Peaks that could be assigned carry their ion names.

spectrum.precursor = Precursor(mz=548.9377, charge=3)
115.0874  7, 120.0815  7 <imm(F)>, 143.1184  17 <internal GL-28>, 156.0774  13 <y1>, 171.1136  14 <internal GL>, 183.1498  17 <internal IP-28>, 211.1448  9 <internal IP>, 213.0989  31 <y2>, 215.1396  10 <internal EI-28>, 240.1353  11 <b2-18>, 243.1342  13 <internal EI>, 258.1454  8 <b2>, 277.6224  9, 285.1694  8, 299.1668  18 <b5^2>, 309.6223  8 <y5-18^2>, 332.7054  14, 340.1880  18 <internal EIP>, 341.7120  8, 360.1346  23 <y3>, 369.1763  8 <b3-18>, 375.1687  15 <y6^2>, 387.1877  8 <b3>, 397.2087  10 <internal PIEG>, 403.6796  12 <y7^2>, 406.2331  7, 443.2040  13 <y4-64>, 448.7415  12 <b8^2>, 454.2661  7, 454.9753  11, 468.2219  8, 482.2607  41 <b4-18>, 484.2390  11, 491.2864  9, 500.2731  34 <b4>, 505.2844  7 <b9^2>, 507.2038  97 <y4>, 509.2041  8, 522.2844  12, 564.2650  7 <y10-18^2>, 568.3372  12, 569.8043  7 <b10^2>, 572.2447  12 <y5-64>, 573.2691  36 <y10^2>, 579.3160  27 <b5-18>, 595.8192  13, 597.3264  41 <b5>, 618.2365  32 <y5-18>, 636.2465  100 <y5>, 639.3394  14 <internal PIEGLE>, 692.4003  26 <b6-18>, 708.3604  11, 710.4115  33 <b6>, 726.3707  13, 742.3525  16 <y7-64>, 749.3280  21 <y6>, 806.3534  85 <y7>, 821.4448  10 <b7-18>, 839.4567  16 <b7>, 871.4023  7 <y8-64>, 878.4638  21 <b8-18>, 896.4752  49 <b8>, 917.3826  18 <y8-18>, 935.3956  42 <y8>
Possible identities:
- EKEIPIEGLEFM[Oxidation]GH: almost certain, 99%
Formula: C73H113N17O24S | Calculated mass: 1643.7865 Da | Error: +2.9 ppm | Organism: Homo sapiens

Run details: Sample origin: Homo sapiens. Fragmentation: HCD.